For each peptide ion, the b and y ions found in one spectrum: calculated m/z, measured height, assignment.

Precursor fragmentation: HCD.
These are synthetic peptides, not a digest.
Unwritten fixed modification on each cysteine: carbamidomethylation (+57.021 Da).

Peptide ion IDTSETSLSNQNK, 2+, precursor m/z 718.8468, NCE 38
147.113 279 y1
229.118 999 b2
261.156 331 y2
330.166 71 b3
389.214 197 y3
503.257 350 y4
590.289 805 y5
662.305 100 y12^2
703.373 234 y6
790.405 385 y7
891.453 455 y8
1020.496 171 y9
1107.528 151 y10
1208.575 69 y11
1323.602 90 y12

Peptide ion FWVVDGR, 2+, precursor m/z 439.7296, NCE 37
175.119 93 y1
232.140 999 y2
334.155 142 b2
347.167 101 y3
433.223 3 b3
446.236 222 y4
545.304 638 y5
731.383 98 y6

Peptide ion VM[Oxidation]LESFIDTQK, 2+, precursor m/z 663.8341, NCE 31
147.113 81 y1
247.111 885 b2
275.171 80 y2
360.195 192 b3
376.219 256 y3
489.238 57 b4
491.246 293 y4
604.330 166 y5
614.300 63 y10^2
723.338 18 b6
751.398 174 y6
838.430 568 y7
951.449 8 b8
967.473 461 y8
1080.557 999 y9
1227.593 43 y10

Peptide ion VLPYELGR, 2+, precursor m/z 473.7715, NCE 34
175.119 56 y1
213.160 106 b2
232.140 41 y2
319.169 4 y5^2
345.224 189 y3
367.695 564 y6^2
424.237 15 y7^2
474.267 483 y4
637.330 656 y5
734.383 999 y6
847.467 11 y7

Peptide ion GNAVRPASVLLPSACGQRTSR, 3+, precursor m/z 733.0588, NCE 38
172.072 381 b2
175.119 488 y1
243.109 643 b3
260.154 24 y4^2
262.151 92 y2
324.183 26 y5^2
342.177 88 b4
352.694 92 y6^2
363.199 135 y3
377.204 70 b8^2
426.738 146 b9^2
432.709 65 y7^2
468.227 29 y8^2
483.280 31 b10^2
498.278 354 b5
511.743 27 y9^2
519.300 28 y4
560.270 699 y10^2
616.812 120 y11^2
673.354 130 y12^2
704.380 58 y6
722.888 48 y13^2
753.400 372 b8
766.404 132 y14^2
801.923 98 y15^2
850.449 999 y16^2
852.469 965 b9
864.410 63 y7
917.989 52 b18^2
965.553 838 b10
1012.029 50 b20^2
1022.480 61 y9
1078.637 342 b11
1119.532 291 y10